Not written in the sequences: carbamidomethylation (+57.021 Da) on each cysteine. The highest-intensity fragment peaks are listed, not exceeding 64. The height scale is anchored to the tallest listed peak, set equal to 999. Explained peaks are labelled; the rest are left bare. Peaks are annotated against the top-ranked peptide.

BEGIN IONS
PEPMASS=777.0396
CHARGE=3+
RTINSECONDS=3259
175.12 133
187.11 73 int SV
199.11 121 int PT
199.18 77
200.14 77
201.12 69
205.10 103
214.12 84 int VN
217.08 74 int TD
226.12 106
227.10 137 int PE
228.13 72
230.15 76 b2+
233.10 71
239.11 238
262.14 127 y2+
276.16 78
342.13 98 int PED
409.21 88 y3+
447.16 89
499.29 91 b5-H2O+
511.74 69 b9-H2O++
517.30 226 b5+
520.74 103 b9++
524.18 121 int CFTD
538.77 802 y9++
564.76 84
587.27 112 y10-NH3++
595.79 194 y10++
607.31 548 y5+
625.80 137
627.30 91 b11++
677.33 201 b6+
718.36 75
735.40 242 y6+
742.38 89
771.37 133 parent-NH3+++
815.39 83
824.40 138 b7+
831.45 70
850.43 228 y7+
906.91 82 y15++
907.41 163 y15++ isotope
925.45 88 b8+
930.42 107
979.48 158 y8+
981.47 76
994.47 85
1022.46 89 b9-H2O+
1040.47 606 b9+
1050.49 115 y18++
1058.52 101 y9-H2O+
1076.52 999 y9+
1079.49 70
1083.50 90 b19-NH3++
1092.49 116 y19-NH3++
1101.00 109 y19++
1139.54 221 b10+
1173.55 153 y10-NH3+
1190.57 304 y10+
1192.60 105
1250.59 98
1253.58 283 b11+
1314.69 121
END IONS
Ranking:
1) KTTSVCFTDVNPEDKPTFDK (secure)
Molecular formula: C101H157N25O36S
Theoretical neutral mass: 2328.0944 Da
Matched intensity: 77%
Backbone bonds with an ion: 15 of 19
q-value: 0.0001
From protein: 60S ribosomal protein L7a (GL50803_0017244, A8BLL7)
Location: 175-194

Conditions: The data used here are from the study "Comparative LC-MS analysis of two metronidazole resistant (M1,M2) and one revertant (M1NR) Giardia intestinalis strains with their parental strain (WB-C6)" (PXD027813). The sample derives from Giardia lamblia ATCC 50803. Sample details: material: trophozoite cells; medium: TYI-S-33; strain: WB-C6; genotype: parental, metronidazole sensitive. Proteolysis: trypsin. How were the spectra acquired? On Q Exactive Plus, using HCD.